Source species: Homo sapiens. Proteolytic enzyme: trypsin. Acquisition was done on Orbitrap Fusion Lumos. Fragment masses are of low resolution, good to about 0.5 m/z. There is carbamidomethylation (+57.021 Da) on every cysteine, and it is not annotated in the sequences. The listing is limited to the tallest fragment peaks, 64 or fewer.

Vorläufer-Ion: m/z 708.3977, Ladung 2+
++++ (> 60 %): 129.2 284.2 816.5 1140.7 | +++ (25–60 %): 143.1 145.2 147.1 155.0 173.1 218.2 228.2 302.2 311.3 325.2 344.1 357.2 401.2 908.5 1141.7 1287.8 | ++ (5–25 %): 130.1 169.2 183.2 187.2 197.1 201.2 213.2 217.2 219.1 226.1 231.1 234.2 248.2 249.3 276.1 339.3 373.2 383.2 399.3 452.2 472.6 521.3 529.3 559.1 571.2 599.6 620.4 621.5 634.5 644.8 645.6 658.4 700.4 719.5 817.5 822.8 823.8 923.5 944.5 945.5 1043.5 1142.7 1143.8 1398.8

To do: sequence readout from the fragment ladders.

The precursor appears at m/z 708.3977 with charge 2+; its neutral mass is 1414.781 Da.

Take water plus a proton (19.018) as the start and read the y series from the C-terminus:
y1 147.1: +128.1 = K/Q
y2 218.2: +71.1 = A
y 521.3: +303.1 = a gap consistent with F + R, or M(+15.99) + R
y 620.4: +99.1 = V
y 719.5: +99.1 = V
y 816.5: +97.0 = P
y 944.5: +128.0 = K/Q
y 1043.5: +99.0 = V
y 1140.7: +97.2 = P
y 1287.8: +147.1 = F
The last y ion falls 128.0 short of MH+, which corresponds to K/Q

The b ladder begins at 1.007 (a proton) and is read from the N-terminus:
b2 276.1: +275.1 = a gap consistent with C(+57.02) + D, or F + K/Q, or K/Q + M(+15.99)
b3 373.2: +97.1 = P

Reading, N- to C-terminus: (K/Q)FPV(K/Q)PVV[303.1 Da]A(K/Q) (unresolved stretches are given as masses).

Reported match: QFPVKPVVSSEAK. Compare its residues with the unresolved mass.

The gap of 303.1 is SSE, calculated 303.107.
The peptide's calculated mass is 1414.782 Da.

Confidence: 99%
Peak labels: 129.2 y1-H2O+, 816.5 y8+, 1140.7 y11+, 218.2 y2+, 1141.7 y11+ iso1, 147.1 y1+, 1287.8 y12+, 817.5 y8+ iso1, 201.2 y2-NH3+, 620.4 y6+, 276.1 b2+, 373.2 b3+, 944.5 y9+, 521.3 y5+, 248.2 a2+, 719.5 y7+, 621.5 y6+ iso1, 1043.5 y10+